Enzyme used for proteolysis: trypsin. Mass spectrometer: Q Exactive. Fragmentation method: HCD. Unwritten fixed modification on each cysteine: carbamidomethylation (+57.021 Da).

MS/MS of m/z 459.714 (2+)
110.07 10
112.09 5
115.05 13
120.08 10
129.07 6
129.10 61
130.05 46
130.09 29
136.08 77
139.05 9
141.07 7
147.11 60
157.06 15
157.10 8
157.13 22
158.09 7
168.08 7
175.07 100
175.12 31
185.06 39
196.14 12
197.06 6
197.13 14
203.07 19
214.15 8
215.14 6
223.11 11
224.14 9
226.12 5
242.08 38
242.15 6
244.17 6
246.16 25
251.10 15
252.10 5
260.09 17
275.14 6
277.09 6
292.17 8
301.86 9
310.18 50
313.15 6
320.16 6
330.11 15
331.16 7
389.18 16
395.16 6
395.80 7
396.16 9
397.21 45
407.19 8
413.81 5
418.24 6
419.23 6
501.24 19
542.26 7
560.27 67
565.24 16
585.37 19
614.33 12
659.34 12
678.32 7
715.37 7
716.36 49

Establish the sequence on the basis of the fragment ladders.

Precursor neutral mass is 917.413 Da (m/z 459.714, charge state 2+).

y ions in order from the C-terminus, measured from water plus a proton (19.018):
y1 147.11: +128.09 = K
y2 310.18: +163.07 = Y
y3 397.21: +87.03 = S
y4 560.27: +163.06 = Y
y5 659.34: +99.07 = V
y6 716.36: +57.02 = G
Mass difference, last y ion to MH+: 202.06 = a gap (could be A + M, or D + S, in either order)

b series | from N-terminus | start H+ (1.007):
b2 203.07: +202.06 = a gap (could be A + M, or D + S, in either order)
b3 260.09: +57.02 = G

Sequence with mass gaps: [202.06 Da]GVYSYK.

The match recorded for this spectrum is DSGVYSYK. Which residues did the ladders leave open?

202.06 Da is DS, whose residues add up to 202.059.
Calculated mass 917.413 Da; observed 917.413 Da.

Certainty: confident
Peak identities: 147.11 y(1) | 310.18 y(2) | 397.21 y(3) | 560.27 y(4) | 659.34 y(5) | 716.36 y(6) | 203.07 b(2) | 260.09 b(3) | 129.10 y(1)-18 | 130.09 y(1)-17 | 292.17 y(2)-18 | 542.26 y(4)-18 | 185.06 b(2)-18 | 242.08 b(3)-18 | 175.07 a(2) | 157.10 int(GV) | 223.11 int(YS-28) | 251.10 int(YS) | 320.16 int(GVY) | 407.19 int(SGVY) | 136.08 imm. Y